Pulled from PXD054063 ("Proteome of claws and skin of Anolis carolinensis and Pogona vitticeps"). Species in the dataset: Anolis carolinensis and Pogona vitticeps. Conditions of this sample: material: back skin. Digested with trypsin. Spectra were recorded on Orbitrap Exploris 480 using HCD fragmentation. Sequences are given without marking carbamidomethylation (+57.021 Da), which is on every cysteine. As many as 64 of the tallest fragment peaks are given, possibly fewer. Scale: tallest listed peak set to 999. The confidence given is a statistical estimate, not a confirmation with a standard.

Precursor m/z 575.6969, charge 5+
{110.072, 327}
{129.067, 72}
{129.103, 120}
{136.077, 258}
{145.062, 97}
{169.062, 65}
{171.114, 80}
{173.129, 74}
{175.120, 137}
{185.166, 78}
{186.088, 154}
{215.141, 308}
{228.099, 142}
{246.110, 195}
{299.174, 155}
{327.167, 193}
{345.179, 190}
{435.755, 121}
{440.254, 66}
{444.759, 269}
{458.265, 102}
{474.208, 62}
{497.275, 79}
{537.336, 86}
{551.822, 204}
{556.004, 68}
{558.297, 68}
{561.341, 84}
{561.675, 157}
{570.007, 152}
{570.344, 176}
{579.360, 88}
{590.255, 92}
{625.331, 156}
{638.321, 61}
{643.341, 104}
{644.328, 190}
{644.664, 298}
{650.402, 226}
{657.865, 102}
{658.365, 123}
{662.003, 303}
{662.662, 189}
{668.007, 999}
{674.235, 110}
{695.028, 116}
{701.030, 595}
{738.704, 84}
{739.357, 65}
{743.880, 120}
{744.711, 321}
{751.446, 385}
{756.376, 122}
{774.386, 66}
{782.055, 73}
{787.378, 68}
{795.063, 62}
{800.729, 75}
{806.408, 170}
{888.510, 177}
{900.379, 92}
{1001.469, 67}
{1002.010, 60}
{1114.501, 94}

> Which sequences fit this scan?
SGTVIGQMVATDRDEPDTLHTALKYR (99%)

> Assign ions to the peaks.
y17+++ (668.007) | y18+++ (701.030) | y6 (751.446) | H immonium (110.072) | y19+++ (744.711) | TL internal (215.141) | y16+++ isotope (644.664) | y7++ (444.759) | Y immonium (136.077) | y5 (650.402) | y9++ (551.822) | b3 (246.110) | b4-H2O (327.167) | b4 (345.179) | y16+++ (644.328) | y7 (888.510) | y21+++ (806.408) | b7-H2O (625.331) | IGQ internal (299.174) | GQ internal (186.088) | b3-H2O (228.099) | y1 (175.120) | y11++ isotope (658.365) | b8-H2O (756.376) | y7-H2O++ (435.755) | b7 (643.341) | b5 (458.265) | y11++ (657.865) | b2 (145.062) | y4 (579.360) | IG internal (171.114) | b6-H2O (497.275) | b8 (774.386) | b5-H2O (440.254)

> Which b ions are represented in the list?
b2, b3, b4, b5, b7 and b8.

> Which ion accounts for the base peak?
The peak at m/z 668.007 is y17+++: the last 17 residues (ATDRDEPDTLHTALKYR), charge 3+.